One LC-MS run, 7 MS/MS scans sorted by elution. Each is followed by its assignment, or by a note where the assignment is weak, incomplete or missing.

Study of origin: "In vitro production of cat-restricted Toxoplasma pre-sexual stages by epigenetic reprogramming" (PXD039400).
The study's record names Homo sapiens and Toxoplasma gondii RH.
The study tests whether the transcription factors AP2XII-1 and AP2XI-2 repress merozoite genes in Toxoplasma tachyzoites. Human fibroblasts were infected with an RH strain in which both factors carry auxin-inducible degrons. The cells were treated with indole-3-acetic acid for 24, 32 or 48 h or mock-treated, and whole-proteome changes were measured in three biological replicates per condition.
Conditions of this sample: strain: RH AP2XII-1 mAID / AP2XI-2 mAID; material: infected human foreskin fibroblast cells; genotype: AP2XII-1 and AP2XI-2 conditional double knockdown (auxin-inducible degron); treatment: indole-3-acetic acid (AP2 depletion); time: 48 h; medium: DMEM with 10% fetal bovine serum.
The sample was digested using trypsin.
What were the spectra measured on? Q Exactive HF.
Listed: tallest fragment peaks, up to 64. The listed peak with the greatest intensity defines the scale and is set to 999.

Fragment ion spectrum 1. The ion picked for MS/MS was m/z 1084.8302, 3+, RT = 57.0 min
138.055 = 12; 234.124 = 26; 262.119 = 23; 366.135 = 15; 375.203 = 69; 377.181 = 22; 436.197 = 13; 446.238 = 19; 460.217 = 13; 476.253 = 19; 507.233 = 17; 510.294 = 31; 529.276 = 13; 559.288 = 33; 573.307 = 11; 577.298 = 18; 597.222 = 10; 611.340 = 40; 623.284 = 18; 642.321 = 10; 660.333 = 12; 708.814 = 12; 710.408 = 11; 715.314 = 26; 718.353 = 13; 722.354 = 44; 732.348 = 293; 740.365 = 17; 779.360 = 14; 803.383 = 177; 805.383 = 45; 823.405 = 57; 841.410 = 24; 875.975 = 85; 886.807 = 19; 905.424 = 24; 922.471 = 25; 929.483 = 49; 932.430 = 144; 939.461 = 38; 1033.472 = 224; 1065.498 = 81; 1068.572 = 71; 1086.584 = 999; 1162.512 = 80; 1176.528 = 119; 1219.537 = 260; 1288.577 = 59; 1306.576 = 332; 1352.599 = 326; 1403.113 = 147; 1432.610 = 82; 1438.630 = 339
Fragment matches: 1438.630 is y28^2+, 1306.576 is y12, 1352.599 is y26^2+, 732.348 is y6, 1219.537 is y11, 1033.472 is y9, 803.383 is y7, 1403.113 is y27^2+, 932.430 is y8, 1162.512 is y10, 375.203 is b3, 929.483 is b8, 715.314 is y6-NH3, 234.124 is a2, 262.119 is b2, 446.238 is b4, 507.233 is y4, 529.276 is b5-H2O, 436.197 is y3, 708.814 is y13-H2O^2+
Best hit: NFLATPERPQSGSSESGAQSGETEAPQAC[Carbamidomethyl]TR picked at isotope +2
Match probability: 90%
Also possible: -
Formula: C131H208N42O53S
Backbone bonds with an ion: 14 of 30
Protein's organism: Toxoplasma gondii

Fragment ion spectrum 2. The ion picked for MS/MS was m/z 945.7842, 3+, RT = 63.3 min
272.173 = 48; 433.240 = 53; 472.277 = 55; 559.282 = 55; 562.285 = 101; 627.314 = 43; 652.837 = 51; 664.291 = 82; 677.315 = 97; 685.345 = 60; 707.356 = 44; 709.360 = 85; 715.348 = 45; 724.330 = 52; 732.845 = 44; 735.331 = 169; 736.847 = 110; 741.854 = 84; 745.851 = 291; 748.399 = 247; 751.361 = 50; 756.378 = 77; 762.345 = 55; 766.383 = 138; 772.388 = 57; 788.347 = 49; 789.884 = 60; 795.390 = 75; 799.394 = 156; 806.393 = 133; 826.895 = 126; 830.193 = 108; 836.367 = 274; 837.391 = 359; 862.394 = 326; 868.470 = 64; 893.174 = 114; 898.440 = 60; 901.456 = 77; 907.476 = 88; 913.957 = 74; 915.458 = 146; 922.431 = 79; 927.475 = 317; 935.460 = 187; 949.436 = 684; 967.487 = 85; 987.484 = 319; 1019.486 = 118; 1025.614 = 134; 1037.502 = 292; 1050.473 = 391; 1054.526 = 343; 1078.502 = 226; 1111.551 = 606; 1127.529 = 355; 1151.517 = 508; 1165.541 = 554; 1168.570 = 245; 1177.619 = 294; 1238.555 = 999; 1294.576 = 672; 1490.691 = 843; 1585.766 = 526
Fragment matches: 1238.555 is y12, 949.436 is y9, 1151.517 is y11, 1050.473 is y10, 1127.529 is b23-H2O^2+, 862.394 is y8, 1037.502 is b11, 766.383 is b8, 1019.486 is b11-H2O, 562.285 is y5, 677.315 is y6, 709.360 is b7, 741.854 is b15^2+, 789.884 is b16-NH3^2+, 433.240 is y4, 724.330 is y14-H2O^2+, 788.347 is y7-NH3, 732.845 is b15-H2O^2+
Best hit: DKHVTGAGPSSPFSNLSTTSGQDEAQSK picked at isotope +2
Match probability: 90%
Also possible: -
Formula: C117H185N35O47
Backbone bonds with an ion: 12 of 27
Protein's organism: Toxoplasma gondii

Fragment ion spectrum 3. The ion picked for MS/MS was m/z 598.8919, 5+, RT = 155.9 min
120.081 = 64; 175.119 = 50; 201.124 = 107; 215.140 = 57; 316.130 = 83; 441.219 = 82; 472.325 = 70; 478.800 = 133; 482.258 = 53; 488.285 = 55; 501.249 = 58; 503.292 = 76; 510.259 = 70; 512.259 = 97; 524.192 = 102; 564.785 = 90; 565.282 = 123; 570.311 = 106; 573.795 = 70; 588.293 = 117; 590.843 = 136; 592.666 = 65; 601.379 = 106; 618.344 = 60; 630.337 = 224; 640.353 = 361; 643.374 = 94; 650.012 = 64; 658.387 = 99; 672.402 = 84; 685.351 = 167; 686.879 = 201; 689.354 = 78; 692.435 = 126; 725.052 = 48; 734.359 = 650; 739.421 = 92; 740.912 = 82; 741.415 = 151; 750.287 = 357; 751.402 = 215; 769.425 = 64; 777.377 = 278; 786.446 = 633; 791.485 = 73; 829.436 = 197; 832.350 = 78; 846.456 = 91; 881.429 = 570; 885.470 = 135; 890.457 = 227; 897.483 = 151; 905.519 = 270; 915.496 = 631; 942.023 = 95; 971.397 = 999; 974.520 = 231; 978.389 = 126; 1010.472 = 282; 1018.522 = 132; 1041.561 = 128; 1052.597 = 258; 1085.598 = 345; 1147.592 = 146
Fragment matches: 750.287 is int. PHC[Carbamidomethyl]EPE, 777.377 is y6, 890.457 is y7, 630.337 is y10^2+, 751.402 is y12^2+, 686.879 is y11^2+, 829.436 is y14^2+, 1018.522 is y8, 565.282 is y9-NH3^2+, 201.124 is a2, 524.192 is int. PHC[Carbamidomethyl]E, 512.259 is y4, 564.785 is y9-H2O^2+, 441.219 is y3, 573.795 is y9^2+, 501.249 is y8-NH3^2+, 175.119 is y1
Best hit: DIPHC[Carbamidomethyl]EPEPEQGVELLQQLHQAHER picked at isotope +1
Match probability: 98%
Also possible: -
Formula: C127H197N39O43S
Backbone bonds with an ion: 11 of 24
Protein's organism: Toxoplasma gondii

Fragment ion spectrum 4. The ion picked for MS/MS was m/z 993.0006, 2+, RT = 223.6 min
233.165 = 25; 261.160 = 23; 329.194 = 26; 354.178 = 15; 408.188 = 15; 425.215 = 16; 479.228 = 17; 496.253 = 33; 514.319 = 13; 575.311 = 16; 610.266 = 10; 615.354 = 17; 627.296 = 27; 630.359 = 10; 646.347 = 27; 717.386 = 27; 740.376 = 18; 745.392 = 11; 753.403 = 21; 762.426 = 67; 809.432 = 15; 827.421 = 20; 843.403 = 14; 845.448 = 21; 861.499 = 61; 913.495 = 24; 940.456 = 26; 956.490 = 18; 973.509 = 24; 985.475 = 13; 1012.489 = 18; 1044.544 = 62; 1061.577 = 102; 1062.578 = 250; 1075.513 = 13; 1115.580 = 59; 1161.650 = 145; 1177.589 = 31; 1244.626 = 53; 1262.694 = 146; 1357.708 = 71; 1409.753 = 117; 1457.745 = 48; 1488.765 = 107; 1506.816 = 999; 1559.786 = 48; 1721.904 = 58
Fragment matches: 1488.765 is y15, 1357.708 is y14, 1044.544 is y11, 1115.580 is y12, 1244.626 is y13, 1559.786 is y16, 496.253 is b6, 717.386 is y8, 646.347 is y7, 627.296 is b7, 940.456 is b10, 973.509 is y10, 845.448 is y9, 956.490 is y10-NH3, 740.376 is b8, 479.228 is b6-NH3, 575.311 is y6, 425.215 is b5, 354.178 is b4, 408.188 is b5-NH3, 610.266 is b7-NH3
Best hit: NPAAAAMLEAAQQAAQAAASK picked at isotope +1
Match probability: 99%
Also possible: -
Formula: C82H138N26O29S
Backbone bonds with an ion: 12 of 20
Protein's organism: Toxoplasma gondii

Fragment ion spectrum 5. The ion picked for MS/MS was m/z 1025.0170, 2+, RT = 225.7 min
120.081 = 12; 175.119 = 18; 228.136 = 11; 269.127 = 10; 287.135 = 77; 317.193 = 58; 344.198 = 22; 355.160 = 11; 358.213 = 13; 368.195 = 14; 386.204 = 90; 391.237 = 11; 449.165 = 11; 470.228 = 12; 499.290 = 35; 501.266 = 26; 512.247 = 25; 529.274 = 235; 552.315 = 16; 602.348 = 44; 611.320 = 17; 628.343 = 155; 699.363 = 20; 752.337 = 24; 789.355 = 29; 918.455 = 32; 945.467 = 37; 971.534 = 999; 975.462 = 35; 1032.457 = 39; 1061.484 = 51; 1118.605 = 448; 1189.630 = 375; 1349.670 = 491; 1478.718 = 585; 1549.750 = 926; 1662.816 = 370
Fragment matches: 971.534 is y9, 1549.750 is y14, 1478.718 is y13, 1349.670 is y12, 1118.605 is y10, 1189.630 is y11, 529.274 is y5, 628.343 is y6, 386.204 is b4, 287.135 is b3, 317.193 is y3, 499.290 is b5, 512.247 is y5-NH3, 344.198 is int. PFV, 699.363 is b7, 175.119 is y1, 611.320 is y6-NH3, 552.315 is b6-H2O, 368.195 is b4-H2O, 120.081 is imm(F), 228.136 is int. QV, 355.160 is int. PDAA, 269.127 is b3-H2O
Best hit: SAQVIAEC[Carbamidomethyl]AFPFVVPDAAR picked at isotope +1
Match probability: 99%
Also possible: -
Formula: C92H142N24O27S
Backbone bonds with an ion: 12 of 18

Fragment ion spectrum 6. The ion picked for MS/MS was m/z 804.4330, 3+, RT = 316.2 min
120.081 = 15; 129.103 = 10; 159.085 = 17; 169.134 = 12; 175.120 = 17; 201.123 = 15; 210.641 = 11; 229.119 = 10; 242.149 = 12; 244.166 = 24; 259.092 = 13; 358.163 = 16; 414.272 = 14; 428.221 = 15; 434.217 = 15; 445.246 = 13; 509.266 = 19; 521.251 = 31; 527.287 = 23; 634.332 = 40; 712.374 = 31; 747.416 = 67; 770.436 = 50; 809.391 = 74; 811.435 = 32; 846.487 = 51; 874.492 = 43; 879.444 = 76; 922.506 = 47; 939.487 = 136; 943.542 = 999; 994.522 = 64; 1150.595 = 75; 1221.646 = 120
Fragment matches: 943.542 is y9, 939.487 is b11, 1150.595 is b13-NH3, 747.416 is y7, 846.487 is y8, 634.332 is y6, 811.435 is b10, 712.374 is b9, 521.251 is y5, 175.120 is y1, 358.163 is int. VEE, 434.217 is y4, 201.123 is int. LS, 259.092 is int. EE, 242.149 is int. GIA, 229.119 is int. VE
Best hit: LGGGDGIAAVQVEEAVPVLLSGAMR picked at isotope +2
Match probability: 90%
Also possible: -
Formula: C104H177N29O34S
Backbone bonds with an ion: 10 of 24
Protein's organism: Toxoplasma gondii

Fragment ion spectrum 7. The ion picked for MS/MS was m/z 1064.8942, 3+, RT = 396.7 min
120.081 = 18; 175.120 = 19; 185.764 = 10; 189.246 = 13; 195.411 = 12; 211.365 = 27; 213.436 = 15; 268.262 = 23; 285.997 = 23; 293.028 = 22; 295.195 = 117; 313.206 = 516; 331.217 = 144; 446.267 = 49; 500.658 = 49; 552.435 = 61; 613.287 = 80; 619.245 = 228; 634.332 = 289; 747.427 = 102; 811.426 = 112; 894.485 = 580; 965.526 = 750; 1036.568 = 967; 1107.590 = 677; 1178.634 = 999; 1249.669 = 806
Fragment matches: 1178.634 is y12, 1036.568 is y10, 1249.669 is y13, 965.526 is y9, 1107.590 is y11, 894.485 is y8, 634.332 is y6, 747.427 is y7, 613.287 is b6, 446.267 is y4, 175.120 is y1, 120.081 is imm(F)
Best hit: GDEPLTTGQNVGTVLGFAALAAAAAFLGMGLTR picked at isotope +2
Match probability: 80%
Also possible: GDEPLTTGQN[Deamidated]VGTVLGFAALAAAAAFLGMGLTR picked at isotope +1 (5%)
Deamidation and a 13C precursor both add about 1 Da.
Protein's organism: Toxoplasma gondii